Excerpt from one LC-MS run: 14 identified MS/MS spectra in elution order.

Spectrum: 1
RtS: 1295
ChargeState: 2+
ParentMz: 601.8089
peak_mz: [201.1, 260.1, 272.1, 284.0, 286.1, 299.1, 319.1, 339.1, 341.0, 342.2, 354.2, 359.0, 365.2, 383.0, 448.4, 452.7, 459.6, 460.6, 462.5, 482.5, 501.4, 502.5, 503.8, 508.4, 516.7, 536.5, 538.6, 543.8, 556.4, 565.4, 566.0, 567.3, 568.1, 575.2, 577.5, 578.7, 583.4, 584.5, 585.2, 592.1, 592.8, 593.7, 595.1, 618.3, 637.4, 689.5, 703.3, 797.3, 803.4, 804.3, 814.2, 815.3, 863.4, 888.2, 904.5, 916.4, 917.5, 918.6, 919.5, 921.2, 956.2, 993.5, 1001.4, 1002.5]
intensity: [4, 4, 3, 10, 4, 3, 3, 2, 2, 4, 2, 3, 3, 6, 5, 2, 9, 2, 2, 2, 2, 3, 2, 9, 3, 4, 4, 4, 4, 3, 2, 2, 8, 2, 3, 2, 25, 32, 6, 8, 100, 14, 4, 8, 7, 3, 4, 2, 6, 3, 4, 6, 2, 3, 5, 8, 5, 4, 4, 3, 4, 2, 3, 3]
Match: QAVTNAENTVR
Probability correct: 98%
Next best: none
Elemental formula: C48H83N17O19 | Bonds covered: 4 of 10 | Precursor neutral mass: 1201.603 Da
Ion assignments:
y(5)	618.3
y(6)	689.5
y(7)	803.4
y(8)	904.5
b(3)	299.1
b(6)	585.2
b(4)-NH3	383.0
b(6)-H2O	567.3
b(6)-NH3	568.1
p-H2O++	592.8
y(7) 13C	804.3

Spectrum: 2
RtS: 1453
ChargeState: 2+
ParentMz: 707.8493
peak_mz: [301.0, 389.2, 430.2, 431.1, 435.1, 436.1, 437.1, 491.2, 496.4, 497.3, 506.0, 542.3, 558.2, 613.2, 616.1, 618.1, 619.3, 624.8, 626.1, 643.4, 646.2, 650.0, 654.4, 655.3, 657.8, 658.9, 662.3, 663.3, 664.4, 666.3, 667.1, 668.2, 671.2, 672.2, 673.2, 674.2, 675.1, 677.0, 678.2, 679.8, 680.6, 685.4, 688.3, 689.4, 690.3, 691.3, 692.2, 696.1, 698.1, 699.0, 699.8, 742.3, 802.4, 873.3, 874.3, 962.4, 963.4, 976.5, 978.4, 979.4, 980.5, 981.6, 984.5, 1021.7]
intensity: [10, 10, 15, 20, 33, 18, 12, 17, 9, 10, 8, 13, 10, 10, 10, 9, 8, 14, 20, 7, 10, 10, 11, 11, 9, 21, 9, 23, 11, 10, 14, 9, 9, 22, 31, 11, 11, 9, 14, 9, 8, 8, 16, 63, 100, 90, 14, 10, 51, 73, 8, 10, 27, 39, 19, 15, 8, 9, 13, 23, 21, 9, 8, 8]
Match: VEEALAENQQQR
Probability correct: 90%
Next best: none
Elemental formula: C57H95N19O23 | Bonds covered: 4 of 11 | Precursor neutral mass: 1413.684 Da
Ion assignments:
y(3)	431.1
y(5)	673.2
y(6)	802.4
y(7)	873.3
b(5)	542.3
b(6)	613.2
b(7)	742.3
b(9)	984.5
p-H2O++	699.0
y(5) 13C	674.2
y(7) 13C	874.3

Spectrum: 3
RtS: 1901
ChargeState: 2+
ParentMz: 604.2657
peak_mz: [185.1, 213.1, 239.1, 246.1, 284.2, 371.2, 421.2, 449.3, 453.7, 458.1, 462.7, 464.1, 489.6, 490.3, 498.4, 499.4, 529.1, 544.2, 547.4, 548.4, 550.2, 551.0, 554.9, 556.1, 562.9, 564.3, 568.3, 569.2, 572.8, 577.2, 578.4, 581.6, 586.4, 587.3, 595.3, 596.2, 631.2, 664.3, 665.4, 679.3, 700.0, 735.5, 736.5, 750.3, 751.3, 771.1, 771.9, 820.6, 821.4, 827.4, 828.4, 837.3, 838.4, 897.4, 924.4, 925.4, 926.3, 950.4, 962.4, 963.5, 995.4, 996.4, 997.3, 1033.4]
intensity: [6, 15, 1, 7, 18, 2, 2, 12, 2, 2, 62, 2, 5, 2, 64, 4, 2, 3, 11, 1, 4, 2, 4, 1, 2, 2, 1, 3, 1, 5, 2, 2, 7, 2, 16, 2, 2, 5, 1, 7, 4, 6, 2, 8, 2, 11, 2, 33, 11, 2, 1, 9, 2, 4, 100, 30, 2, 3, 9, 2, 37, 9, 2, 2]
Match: AGELSAEEMDR
Probability correct: 90%
Next best: none
Elemental formula: C47H78N14O21S | Bonds covered: 6 of 10 | Precursor neutral mass: 1206.517 Da
Ion assignments:
y(3)	421.2
y(4)	550.2
y(5)	679.3
y(6)	750.3
y(7)	837.3
y(8)	950.4
b(4)	371.2
b(6)	529.1
p-H2O++	595.3
y(6) 13C	751.3
y(7) 13C	838.4

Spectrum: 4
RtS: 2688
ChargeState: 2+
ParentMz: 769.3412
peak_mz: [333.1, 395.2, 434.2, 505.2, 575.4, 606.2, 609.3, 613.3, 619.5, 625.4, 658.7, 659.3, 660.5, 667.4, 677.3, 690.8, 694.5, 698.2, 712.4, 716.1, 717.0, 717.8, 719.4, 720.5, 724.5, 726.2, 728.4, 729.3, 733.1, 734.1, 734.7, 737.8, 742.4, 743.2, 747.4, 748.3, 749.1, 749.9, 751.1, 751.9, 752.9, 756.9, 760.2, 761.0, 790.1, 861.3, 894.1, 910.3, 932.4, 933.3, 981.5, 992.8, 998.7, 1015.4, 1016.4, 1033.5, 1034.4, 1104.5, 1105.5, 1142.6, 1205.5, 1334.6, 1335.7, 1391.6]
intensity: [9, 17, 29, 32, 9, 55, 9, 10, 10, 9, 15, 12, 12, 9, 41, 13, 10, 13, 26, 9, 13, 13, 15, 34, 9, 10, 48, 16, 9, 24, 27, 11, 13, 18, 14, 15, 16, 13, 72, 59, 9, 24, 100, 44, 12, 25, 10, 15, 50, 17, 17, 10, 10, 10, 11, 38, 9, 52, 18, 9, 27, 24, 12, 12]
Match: IFGDQDNAATATEGQ
Probability correct: 99%
Next best: none
Elemental formula: C63H96N18O27 | Bonds covered: 9 of 14 | Precursor neutral mass: 1536.668 Da
Ion assignments:
y(3)	333.1
y(4)	434.2
y(5)	505.2
y(6)	606.2
y(7)	677.3
y(8)	748.3
y(11)	1105.5
b(8)	861.3
b(9)	932.4
b(10)	1033.5
b(11)	1104.5
b(12)	1205.5
b(13)	1334.6
b(14)	1391.6
b(10)-H2O	1015.4
b(10)-NH3	1016.4
b(6)-NH3 or y(7)-H2O	659.3
p-H2O++	760.2
b(9) 13C	933.3
b(10) 13C	1034.4
b(13) 13C	1335.7

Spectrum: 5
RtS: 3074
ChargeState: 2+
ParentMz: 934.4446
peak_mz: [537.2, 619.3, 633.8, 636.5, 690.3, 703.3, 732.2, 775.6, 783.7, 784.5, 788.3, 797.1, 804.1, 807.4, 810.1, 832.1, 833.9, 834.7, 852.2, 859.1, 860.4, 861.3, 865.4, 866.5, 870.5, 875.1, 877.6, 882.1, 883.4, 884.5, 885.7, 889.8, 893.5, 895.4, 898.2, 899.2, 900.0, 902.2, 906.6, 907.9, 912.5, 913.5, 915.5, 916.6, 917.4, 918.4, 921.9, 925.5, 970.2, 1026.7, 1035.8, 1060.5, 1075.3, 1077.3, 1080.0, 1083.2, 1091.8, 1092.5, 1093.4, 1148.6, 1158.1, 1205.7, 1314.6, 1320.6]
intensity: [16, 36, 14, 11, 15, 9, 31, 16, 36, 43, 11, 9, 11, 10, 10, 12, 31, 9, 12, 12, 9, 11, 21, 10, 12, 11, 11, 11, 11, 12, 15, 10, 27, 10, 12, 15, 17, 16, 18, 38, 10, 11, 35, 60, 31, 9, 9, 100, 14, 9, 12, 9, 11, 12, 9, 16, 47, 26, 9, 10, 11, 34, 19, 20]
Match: QFGSQDGGPETQVLNYK
Probability correct: 99%
Next best: none
Elemental formula: C81H122N22O29 | Bonds covered: 9 of 16 | Precursor neutral mass: 1866.875 Da
Ion assignments:
y(4)	537.2
y(5)	636.5
y(7)	865.4
y(9)	1091.8
y(10)	1148.6
y(11)	1205.7
y(12)	1320.6
y(15)++	797.1
y(16)++	870.5
b(7)-NH3	703.3
b(13)-NH3	1314.6
p-H2O++	925.5
y(7) 13C	866.5

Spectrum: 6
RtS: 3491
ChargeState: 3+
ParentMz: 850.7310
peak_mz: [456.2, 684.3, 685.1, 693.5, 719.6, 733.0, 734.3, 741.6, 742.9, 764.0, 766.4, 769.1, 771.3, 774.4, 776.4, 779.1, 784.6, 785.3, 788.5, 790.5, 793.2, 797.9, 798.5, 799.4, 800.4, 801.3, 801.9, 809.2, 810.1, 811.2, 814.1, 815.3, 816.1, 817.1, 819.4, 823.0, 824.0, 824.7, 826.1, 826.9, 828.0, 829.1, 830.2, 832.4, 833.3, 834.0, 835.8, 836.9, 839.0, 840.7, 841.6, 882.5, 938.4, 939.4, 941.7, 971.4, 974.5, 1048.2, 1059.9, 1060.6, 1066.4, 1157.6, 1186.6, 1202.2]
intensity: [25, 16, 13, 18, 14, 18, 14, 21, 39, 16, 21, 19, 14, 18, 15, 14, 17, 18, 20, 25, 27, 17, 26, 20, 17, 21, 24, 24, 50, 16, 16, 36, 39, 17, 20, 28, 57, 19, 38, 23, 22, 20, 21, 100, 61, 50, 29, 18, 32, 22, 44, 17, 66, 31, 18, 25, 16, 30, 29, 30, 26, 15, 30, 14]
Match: AGDSTPEELANATQVQGDYM[Oxidation]PIAR
Probability correct: 90%
Next best: none
Elemental formula: C106H168N30O41S | Bonds covered: 9 of 23 | Precursor neutral mass: 2549.171 Da
Ion assignments:
y(4)	456.2
y(6)	766.4
y(8)	938.4
y(9)	1066.4
y(14)++	790.5
y(15)++	826.1
y(16)++	882.5
b(10)	971.4
b(14)++	693.5
b(15)++	742.9
b(19)++	974.5
y(8) 13C	939.4

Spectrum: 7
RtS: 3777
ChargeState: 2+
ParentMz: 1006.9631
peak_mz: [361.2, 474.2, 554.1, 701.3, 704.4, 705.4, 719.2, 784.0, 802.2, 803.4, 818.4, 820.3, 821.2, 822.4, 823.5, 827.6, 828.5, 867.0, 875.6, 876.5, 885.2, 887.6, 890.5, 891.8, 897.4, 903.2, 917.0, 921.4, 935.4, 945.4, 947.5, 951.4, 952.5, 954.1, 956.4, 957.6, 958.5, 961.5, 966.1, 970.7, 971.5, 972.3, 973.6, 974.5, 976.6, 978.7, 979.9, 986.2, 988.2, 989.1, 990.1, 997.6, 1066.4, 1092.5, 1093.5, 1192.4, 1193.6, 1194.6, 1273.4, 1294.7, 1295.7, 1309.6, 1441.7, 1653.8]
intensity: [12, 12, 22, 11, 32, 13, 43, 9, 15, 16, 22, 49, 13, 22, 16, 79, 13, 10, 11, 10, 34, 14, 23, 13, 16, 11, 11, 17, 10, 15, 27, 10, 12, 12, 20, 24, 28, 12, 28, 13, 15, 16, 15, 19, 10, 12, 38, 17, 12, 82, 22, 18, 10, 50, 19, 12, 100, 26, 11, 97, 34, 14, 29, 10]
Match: EDDPDFTTSDSVTELTIK
Probability correct: 99%
Next best: none
Elemental formula: C85H133N19O37 | Bonds covered: 11 of 17 | Precursor neutral mass: 2011.912 Da
Ion assignments:
y(3)	361.2
y(4)	474.2
y(6)	704.4
y(7)	803.4
y(8)	890.5
y(10)	1092.5
y(11)	1193.6
y(12)	1294.7
y(13)	1441.7
y(15)	1653.8
y(15)++	827.6
y(16)++	885.2
b(6)	719.2
b(7)	820.3
b(8)	921.4
b(12)	1309.6
b(5)-H2O	554.1
b(6)-H2O	701.3
b(7)-H2O	802.2
b(8)-H2O	903.2
b(11)-H2O	1192.4
y(6) 13C	705.4
b(7) 13C	821.2
y(10) 13C	1093.5
y(11) 13C	1194.6
y(12) 13C	1295.7

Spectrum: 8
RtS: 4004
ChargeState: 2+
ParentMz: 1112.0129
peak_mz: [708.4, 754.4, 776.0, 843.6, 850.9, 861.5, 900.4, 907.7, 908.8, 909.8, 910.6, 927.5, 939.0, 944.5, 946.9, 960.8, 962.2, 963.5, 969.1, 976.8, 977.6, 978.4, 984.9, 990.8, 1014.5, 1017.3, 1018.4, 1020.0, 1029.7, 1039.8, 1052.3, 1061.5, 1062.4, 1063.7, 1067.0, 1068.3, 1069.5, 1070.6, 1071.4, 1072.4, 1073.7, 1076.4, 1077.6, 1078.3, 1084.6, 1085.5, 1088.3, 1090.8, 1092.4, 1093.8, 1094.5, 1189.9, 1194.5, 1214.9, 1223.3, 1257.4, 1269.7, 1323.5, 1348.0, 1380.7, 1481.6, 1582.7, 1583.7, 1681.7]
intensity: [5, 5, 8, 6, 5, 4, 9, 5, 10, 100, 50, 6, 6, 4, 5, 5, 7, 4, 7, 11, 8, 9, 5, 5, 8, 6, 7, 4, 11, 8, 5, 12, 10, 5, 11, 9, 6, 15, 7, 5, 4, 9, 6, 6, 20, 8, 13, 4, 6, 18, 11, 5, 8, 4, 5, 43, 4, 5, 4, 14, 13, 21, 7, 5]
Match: LEEVAVTTGEEDEDSLLDMK
Probability correct: 90%
Next best: none
Elemental formula: C92H151N21O40S | Bonds covered: 6 of 19 | Precursor neutral mass: 2222.011 Da
Ion assignments:
y(10)	1194.5
y(11)	1323.5
y(12)	1380.7
y(13)	1481.6
y(14)	1582.7
y(15)	1681.7
b(8)	843.6
b(9)	900.4
b(10)	1029.7
y(14) 13C	1583.7

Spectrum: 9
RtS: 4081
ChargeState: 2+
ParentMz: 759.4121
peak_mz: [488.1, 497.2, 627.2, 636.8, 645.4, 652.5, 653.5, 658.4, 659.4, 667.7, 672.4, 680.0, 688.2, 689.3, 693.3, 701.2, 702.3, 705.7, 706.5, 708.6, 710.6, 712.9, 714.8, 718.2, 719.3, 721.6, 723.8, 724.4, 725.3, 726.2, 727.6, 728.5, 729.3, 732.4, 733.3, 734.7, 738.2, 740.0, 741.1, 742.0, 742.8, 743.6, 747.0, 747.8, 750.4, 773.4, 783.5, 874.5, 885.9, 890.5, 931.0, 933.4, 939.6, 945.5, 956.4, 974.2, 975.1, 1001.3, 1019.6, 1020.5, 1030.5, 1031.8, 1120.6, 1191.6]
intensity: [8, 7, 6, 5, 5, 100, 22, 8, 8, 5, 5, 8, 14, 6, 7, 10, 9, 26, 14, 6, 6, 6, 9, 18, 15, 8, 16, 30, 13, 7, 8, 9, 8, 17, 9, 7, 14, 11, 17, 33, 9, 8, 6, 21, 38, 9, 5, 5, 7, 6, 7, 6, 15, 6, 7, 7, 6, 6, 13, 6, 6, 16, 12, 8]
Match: APGTATEFALAIVEK
Probability correct: 99%
Next best: none
Elemental formula: C69H112N16O22 | Bonds covered: 7 of 14 | Precursor neutral mass: 1516.810 Da
Ion assignments:
y(4)	488.1
y(6)	672.4
y(7)	743.6
y(8)	890.5
y(9)	1019.6
y(10)	1120.6
y(11)	1191.6
b(11)	1030.5
p-H2O++	750.4
y(9) 13C	1020.5

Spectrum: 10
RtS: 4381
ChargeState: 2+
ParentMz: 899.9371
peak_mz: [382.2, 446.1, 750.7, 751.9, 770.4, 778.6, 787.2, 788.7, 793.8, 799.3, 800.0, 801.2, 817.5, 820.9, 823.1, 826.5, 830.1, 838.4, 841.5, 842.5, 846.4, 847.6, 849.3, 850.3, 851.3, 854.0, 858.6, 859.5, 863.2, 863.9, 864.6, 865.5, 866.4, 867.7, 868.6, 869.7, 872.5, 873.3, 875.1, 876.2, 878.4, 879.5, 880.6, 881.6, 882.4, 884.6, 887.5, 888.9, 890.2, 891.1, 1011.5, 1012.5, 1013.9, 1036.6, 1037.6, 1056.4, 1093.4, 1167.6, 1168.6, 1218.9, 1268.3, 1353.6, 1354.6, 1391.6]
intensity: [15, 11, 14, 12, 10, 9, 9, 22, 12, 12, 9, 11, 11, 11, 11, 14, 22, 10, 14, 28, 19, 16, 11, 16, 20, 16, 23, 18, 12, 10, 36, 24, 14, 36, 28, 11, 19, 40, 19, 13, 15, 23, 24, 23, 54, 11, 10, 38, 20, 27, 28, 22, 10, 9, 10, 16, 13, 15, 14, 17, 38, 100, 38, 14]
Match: VGAAM[Oxidation]PSLDFDTAVFNK
Probability correct: 90%
Next best: none
Elemental formula: C80H123N19O26S | Bonds covered: 4 of 16 | Precursor neutral mass: 1797.860 Da
Ion assignments:
y(9)	1056.4
y(12)	1353.6
b(5)	446.1
b(9)	858.6
b(14)	1391.6
p-H2O++	891.1
y(12) 13C	1354.6

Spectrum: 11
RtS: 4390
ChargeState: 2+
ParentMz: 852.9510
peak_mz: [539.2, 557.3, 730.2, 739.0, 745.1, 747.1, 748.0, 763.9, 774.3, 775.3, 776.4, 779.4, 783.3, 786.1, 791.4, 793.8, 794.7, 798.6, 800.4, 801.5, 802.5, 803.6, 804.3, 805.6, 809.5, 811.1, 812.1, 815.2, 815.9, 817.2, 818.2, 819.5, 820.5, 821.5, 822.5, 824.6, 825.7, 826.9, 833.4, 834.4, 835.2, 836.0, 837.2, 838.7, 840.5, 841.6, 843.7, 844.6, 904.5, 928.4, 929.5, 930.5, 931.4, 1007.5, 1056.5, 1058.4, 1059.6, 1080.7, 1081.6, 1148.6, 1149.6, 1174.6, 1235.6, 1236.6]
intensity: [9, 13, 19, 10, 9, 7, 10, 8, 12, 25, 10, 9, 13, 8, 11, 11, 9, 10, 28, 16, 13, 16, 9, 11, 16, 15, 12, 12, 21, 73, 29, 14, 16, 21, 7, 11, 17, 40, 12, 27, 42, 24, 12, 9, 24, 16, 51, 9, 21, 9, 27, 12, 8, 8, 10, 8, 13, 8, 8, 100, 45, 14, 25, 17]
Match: VEQLSPFPYDLIQR
Probability correct: 90%
Next best: none
Elemental formula: C79H121N19O23 | Bonds covered: 5 of 13 | Precursor neutral mass: 1703.887 Da
Ion assignments:
y(7)	904.5
y(9)	1148.6
y(10)	1235.6
y(12)++	739.0
y(13)++	803.6
b(5)	557.3
b(5)-H2O	539.2
b(7)-H2O	783.3
p-H2O++	843.7
y(9) 13C	1149.6
y(10) 13C	1236.6

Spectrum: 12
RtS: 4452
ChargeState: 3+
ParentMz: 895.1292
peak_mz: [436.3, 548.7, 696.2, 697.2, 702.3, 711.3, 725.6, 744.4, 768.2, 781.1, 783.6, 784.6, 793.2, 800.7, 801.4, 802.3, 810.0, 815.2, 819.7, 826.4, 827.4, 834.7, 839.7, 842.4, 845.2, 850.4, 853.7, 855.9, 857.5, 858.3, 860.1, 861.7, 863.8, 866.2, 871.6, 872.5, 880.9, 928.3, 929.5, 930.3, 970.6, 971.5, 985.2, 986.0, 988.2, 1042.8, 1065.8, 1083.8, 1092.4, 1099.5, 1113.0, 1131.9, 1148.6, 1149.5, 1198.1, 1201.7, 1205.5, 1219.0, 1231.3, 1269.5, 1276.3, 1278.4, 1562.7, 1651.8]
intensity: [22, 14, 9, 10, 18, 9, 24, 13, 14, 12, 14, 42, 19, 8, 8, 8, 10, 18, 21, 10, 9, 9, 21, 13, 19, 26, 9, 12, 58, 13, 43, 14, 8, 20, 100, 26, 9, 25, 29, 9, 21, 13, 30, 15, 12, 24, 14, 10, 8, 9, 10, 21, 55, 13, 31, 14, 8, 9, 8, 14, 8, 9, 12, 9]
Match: DLLVQVASHGENTGYEVPC[Carbamidomethyl]LIVAAK
Probability correct: 90%
Next best: none
Elemental formula: C118H191N31O38S | Bonds covered: 9 of 24 | Precursor neutral mass: 2682.366 Da
Ion assignments:
y(8)	871.6
y(8)++	436.3
y(9)	970.6
y(10)	1099.5
y(14)++	768.2
y(17)++	929.5
b(8)	826.4
b(15)++	793.2
b(16)++	857.5
b(20)++	1092.4
b(21)++	1148.6
b(22)++	1198.1
b(24)++	1269.5
b(14)++ or y(13)++	711.3
y(8) 13C	872.5
y(9) 13C	971.5

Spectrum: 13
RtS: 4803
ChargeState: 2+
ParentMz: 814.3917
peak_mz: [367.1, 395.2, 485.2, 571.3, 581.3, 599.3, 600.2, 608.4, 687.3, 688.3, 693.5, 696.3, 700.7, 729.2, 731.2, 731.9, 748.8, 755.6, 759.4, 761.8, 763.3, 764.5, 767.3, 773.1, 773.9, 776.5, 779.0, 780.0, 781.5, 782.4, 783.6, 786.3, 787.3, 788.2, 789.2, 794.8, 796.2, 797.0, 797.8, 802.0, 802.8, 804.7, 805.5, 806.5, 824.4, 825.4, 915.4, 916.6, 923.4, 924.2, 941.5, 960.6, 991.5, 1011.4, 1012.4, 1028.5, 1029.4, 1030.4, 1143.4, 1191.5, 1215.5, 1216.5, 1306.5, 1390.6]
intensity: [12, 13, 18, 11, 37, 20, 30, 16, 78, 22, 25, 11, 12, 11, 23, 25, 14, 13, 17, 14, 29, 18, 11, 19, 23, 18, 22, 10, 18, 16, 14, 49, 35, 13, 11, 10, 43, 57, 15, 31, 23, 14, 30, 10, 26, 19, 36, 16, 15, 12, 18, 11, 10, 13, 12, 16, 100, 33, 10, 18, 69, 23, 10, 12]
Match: ELGLWNEVSDFYR
Probability correct: 99%
Next best: none
Elemental formula: C75H106N18O23 | Bonds covered: 8 of 12 | Precursor neutral mass: 1626.769 Da
Ion assignments:
y(3)	485.2
y(4)	600.2
y(5)	687.3
y(6)	786.3
y(7)	915.4
y(8)	1029.4
y(9)	1215.5
y(9)++	608.4
y(11)++	693.5
b(5)	599.3
b(8)	941.5
b(9)	1028.5
b(10)	1143.4
b(4)-H2O	395.2
b(5)-H2O	581.3
b(6)-NH3	696.3
b(7)-H2O	824.4
b(8)-H2O	923.4
a(5)	571.3
b(9)-NH3 or y(8)-H2O	1011.4
p-H2O++	805.5
y(5) 13C	688.3
y(7) 13C	916.6
y(8) 13C	1030.4
y(9) 13C	1216.5

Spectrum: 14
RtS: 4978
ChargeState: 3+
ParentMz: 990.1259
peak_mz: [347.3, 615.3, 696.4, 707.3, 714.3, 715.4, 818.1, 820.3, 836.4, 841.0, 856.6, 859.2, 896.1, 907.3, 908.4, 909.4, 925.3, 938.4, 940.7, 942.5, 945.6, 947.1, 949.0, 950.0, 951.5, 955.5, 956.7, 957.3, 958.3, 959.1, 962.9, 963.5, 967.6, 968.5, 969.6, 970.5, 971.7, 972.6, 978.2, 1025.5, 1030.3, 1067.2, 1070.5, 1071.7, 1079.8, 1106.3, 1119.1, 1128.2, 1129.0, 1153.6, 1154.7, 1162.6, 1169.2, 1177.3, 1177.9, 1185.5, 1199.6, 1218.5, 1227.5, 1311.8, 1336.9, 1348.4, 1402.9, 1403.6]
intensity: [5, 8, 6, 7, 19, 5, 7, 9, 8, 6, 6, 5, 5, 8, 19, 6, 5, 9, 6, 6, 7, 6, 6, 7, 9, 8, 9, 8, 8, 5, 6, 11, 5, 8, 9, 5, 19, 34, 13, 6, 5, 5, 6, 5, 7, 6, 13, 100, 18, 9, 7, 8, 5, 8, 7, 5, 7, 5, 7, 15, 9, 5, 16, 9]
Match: VISSEVVPDVQPAMDAMEYAEC[Carbamidomethyl]EATVK
Probability correct: 90%
Next best: none
Elemental formula: C126H202N30O46S3 | Bonds covered: 11 of 26 | Precursor neutral mass: 2967.356 Da
Ion assignments:
y(3)	347.3
y(6)	707.3
y(7)	836.4
y(8)	907.3
y(10)	1199.6
y(17)++	972.6
y(20)++	1128.2
b(6)	615.3
b(7)	714.3
b(10)	1025.5
b(11)	1153.6
b(16)++	820.3
b(18)++	950.0
b(20)++	1067.2
b(24)++	1311.8
y(17)-H2O++	963.5
y(20)-H2O++	1119.1
b(7)-H2O	696.4
b(26)-H2O++	1402.9
y(16)++ or b(9)-H2O	908.4
b(7) 13C	715.4
b(11) 13C	1154.7

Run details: The digestion used trypsin. Fragmentation: CID. Fragment masses are of low resolution, good to about 0.5 m/z.